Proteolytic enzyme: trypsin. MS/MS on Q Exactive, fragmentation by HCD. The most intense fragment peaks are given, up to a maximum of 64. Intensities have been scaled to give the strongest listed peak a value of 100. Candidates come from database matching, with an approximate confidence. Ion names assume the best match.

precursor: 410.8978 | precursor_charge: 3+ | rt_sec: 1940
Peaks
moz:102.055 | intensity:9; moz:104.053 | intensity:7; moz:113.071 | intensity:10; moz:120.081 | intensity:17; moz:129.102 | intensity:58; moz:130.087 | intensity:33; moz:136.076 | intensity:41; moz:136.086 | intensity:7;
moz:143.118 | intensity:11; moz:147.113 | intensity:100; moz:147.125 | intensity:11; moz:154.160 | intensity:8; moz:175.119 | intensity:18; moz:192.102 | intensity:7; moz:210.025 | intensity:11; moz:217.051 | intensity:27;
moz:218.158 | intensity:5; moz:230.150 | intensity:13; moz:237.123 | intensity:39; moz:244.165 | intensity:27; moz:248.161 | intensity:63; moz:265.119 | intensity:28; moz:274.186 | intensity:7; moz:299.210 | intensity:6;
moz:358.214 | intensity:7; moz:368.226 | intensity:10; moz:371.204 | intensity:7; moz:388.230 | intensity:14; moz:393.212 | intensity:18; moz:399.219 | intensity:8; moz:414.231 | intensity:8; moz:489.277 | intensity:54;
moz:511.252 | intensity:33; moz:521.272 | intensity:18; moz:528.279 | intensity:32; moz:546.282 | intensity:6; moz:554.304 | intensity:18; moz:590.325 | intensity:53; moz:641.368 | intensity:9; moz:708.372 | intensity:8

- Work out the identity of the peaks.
  175.119 y1, 274.186 y2, 388.230 y3, 489.277 y4, 590.325 y5, 299.210 b3, 414.231 b4, 528.279 b5, 641.368 b6, 371.204 y3-NH3, 511.252 b5-NH3

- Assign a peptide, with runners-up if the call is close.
  KGIDNLTTNVR [99%]

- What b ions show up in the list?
  b3, b4, b5 and b6.

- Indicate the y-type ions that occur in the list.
  y1, y2, y3, y4 and y5.

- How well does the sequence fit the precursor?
  Theoretical m/z = 410.8982, thus error = -1.0 ppm.